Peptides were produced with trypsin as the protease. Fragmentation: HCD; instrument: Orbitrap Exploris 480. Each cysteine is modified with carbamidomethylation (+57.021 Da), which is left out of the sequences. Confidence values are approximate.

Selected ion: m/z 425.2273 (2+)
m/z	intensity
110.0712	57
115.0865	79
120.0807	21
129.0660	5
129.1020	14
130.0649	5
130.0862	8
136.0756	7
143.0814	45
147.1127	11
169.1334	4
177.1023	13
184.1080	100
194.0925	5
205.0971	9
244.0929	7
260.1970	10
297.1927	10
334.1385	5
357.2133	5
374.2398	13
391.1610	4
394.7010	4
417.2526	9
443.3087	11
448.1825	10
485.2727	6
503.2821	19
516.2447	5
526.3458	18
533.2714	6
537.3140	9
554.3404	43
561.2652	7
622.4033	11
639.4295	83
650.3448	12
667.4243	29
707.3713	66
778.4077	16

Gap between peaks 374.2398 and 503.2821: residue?
A residue mass of 129.0426, that of glutamate (E), matches the observed gap of 129.0423.

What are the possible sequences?
AAGFENLK (prob. 0.99)

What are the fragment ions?
- 115.0865: a(2)
- 707.3713: y(6)
- 143.0814: b(2)
- 120.0807: imm F
- 503.2821: y(4)
- 778.4077: y(7)
- 129.1020: y(1)-H2O
- 374.2398: y(3)
- 650.3448: y(5)
- 147.1127: y(1)
- 448.1825: internal-GFEN
- 260.1970: y(2)
- 130.0862: y(1)-NH3
- 485.2727: y(4)-H2O
- 357.2133: y(3)-NH3
- 334.1385: internal-GFE
- 391.1610: internal-FEN

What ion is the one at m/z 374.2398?
Ion: y(3). m/z: 374.2398. Corresponds to the last 3 residues (NLK), charge 1+.

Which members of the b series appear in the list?
b2.